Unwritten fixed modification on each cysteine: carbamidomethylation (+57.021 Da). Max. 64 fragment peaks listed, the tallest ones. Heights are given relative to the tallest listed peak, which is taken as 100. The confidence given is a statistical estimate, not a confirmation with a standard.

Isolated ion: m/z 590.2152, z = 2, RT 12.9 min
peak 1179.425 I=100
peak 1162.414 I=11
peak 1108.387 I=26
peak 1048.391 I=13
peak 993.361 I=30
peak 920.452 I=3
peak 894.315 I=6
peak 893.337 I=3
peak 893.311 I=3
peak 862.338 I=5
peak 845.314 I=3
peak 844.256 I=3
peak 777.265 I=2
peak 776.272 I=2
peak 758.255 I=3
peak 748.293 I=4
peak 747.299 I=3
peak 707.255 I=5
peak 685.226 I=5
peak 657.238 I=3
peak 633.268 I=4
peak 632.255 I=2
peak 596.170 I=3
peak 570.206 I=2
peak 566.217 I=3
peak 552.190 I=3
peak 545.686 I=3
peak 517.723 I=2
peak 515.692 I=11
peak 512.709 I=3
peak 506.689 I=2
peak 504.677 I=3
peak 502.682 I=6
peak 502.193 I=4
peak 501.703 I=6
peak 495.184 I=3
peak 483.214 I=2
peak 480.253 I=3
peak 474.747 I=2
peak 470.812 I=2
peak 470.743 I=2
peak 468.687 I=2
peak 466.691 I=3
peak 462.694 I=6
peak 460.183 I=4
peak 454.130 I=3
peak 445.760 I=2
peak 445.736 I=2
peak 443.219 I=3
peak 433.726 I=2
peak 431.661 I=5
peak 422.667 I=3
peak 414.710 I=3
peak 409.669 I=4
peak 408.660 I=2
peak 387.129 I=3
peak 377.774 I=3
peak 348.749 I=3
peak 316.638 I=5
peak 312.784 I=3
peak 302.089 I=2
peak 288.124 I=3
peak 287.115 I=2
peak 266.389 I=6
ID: ADMDDHAHHM [firm, 99%]
PTMs: none; Molecular formula: C46H66N16O17S2; Precursor error: -6.3 ppm; Share of listed intensity explained: 54%; Protein: PiuB-related membrane protein (CCNA_03616, A0A0H3CDU1); Protein positions: 276-285; Organism: Caulobacter vibrioides; Peptide ends: one end was not made by the enzyme; Order taken from the database: A7-H8
Fragment annotation:
ion	m/z
y2	287.115
y5 2+	316.638
y7-H2O 2+	422.667
y7 2+	431.661
b9-H2O 2+	506.689
b9 2+	515.692
y9-H2O 2+	545.686
b6	685.226
y6	747.299
y7	862.338
b8	893.311
y8	993.361
y9	1108.387
p	1179.425

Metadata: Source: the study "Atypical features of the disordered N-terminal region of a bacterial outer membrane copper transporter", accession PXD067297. In terms of species, the sample is from Caulobacter vibrioides NA1000. Experimental condition: strain: NA1000; medium: PYE. Digestion was done with trypsin. These spectra were measured on timsTOF Pro.